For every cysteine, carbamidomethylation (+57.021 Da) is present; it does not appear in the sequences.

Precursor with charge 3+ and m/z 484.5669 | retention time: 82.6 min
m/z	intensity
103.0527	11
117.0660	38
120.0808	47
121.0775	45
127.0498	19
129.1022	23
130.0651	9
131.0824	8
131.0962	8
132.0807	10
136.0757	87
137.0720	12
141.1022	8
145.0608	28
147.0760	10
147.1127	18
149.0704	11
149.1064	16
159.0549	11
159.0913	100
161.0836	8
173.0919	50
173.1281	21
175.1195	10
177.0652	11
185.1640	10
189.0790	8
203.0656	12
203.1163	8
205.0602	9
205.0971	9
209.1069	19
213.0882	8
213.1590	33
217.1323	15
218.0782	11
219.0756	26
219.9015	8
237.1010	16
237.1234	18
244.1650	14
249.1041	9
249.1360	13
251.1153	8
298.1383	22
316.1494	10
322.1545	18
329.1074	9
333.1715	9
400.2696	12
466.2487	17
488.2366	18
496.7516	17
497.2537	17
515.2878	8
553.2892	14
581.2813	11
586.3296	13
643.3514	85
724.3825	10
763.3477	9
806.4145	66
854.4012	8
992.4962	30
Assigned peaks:
mz,ion
147.1127,y1
244.1650,y2
400.2696,y3
515.2878,y4
586.3296,y5
643.3514,y6
806.4145,y7
992.4962,y8
496.7516,y8++
553.2892,y9++
145.0608,b2
129.1022,y1-H2O
488.2366,y8-NH3++
127.0498,b2-H2O
329.1074,b4-H2O
117.0660,a2
203.0656,internal SD
298.1383,internal DSI-H2O
316.1494,internal DSI
136.0757,immonium Y
159.0913,immonium W
497.2537,y8++ isotope
ID: GSDSIWYGADRPK
Confidence: 99%
Modified residues: none
Theoretical neutral mass: 1450.6841 Da
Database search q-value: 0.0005
Measured neutral mass: 1450.679 Da
Termini: one end was not made by the enzyme
Order taken from the database: G1-S2, D3-S4

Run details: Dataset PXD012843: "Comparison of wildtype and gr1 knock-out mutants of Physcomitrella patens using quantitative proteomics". Species: Physcomitrium patens. Recorded for this sample: material: protonema; treatment: low light; mixed genotypes: wild type background (plastid roGFP2 sensor line) and gr1 knockout. The digesting enzyme was trypsin. The instrument was Q Exactive, and the fragmentation method was HCD.